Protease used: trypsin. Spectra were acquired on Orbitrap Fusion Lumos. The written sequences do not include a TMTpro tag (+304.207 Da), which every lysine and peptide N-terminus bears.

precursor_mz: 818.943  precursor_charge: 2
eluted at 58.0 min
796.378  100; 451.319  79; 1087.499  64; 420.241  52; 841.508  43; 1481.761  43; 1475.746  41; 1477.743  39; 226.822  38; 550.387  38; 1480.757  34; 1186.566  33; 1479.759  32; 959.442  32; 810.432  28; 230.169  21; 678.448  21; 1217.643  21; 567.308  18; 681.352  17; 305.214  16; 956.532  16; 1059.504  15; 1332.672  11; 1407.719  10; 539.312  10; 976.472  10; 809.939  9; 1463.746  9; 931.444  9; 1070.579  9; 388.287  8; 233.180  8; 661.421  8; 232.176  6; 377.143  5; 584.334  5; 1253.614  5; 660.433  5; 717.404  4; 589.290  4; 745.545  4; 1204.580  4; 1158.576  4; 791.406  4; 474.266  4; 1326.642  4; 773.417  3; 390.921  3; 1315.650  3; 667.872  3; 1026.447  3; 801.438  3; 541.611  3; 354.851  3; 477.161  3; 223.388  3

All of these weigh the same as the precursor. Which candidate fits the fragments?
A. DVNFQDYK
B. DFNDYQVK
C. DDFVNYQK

Candidate B.

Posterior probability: 99%
Peak identities: whole tag at 305.214; internal FND at 377.143; b1+ at 420.241; y1+ at 451.319; a2+ at 539.312; y2+ at 550.387; b2+ at 567.308; y3-H2O+ at 660.433; y3-NH3+ at 661.421; y3+ at 678.448; b3+ at 681.352; b4+ at 796.378; precursor-H2O++ at 809.939; precursor-NH3++ at 810.432; y4+ at 841.508; a5+ at 931.444; y5+ at 956.532; b5+ at 959.442; a6+ at 1059.504; y6+ at 1070.579; b6+ at 1087.499; a7+ at 1158.576; b7+ at 1186.566; y7+ at 1217.643